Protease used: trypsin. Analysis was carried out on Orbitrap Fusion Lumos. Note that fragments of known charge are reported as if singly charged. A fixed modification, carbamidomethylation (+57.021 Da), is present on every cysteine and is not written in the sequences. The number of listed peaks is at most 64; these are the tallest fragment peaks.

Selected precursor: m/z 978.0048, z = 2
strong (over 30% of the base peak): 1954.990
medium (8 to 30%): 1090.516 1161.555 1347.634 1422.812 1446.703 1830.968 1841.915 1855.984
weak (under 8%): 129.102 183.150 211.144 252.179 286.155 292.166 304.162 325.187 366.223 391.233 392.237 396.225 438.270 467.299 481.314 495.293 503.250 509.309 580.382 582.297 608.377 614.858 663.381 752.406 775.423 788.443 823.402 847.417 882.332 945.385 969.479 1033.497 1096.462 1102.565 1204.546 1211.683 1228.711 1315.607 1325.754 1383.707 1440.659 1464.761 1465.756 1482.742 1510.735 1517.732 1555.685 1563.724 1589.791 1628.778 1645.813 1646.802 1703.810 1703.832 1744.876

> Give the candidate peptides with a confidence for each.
{"IPVQAVWAGWGHASENPK[Label:13C(6)15N(2)]": "99%"}

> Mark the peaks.
1347.634 y12 | 1090.516 y10 | 1161.555 y11 | 1841.915 y17 | 1446.703 y13 | 608.377 b6 | 847.417 y8 | 1517.732 y14 | 396.225 internal PVQA | 509.309 b5 | 495.293 internal PVQAV | 325.187 internal PVQ | 438.270 b4 | 1703.832 b16 | 1628.778 y15-NH3 | 582.297 y5 | 211.144 b2 | 823.402 y15 2+ | 252.179 y2 | 580.382 a6 | 481.314 a5 | 366.223 y3 | 1744.876 y16 | 1033.497 y9 | 1646.802 y15 M+1 | 183.150 a2 | 1589.791 b15 | 1645.813 y15

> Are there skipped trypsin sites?
Missed cleavages: none.

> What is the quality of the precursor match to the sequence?
The error is +0.5 ppm, given a calculated m/z of 978.0043.

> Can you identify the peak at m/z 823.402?
m/z 823.402 corresponds to y15 2+, i.e. the last 15 residues (QAVWAGWGHASENPK), charge 2+.

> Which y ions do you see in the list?
y2, y3, y5, y8, y9, y10, y11, y12, y13, y14, y15, y16 and y17.